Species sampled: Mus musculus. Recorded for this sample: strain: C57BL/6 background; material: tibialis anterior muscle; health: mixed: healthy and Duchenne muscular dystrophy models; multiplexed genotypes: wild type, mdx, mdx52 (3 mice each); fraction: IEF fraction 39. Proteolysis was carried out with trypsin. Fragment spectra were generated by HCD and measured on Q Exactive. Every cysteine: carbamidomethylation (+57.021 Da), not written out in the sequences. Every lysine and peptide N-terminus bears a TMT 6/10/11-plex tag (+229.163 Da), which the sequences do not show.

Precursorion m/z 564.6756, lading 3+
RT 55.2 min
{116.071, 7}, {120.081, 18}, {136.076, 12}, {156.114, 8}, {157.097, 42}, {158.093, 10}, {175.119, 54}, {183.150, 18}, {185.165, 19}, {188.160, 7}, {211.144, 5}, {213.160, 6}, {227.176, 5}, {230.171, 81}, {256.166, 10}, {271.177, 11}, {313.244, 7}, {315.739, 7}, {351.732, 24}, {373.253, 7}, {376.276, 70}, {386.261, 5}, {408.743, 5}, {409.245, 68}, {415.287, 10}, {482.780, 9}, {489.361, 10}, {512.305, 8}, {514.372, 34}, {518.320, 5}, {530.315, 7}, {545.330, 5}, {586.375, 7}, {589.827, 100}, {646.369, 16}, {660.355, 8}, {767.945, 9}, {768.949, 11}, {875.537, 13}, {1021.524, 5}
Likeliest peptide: KDDFVDLLLR [0.99]
Mods: only the fixed ones
Formula: C72[13C]8H132N16[15N]2O21
Calculated mass: 1691.0024 Da
Protein match: Serine/threonine-protein phosphatase 6 regulatory subunit 1 (Ppp6r1, Q7TSI3)
Neutral mass: 1691.005 Da
Order not fixed by the main ion series: K1-D2, V5-D6
Ion assignments:
ion	m/z
y1	175.12
y4	514.37
y7	875.54
b2^2+	351.73
b3^2+	409.25
b4^2+	482.78
b6^2+	589.83
b7^2+	646.37
y1-NH3	158.09
y2-NH3	271.18
int. LL	227.18
imm. F	120.08
whole tag	230.17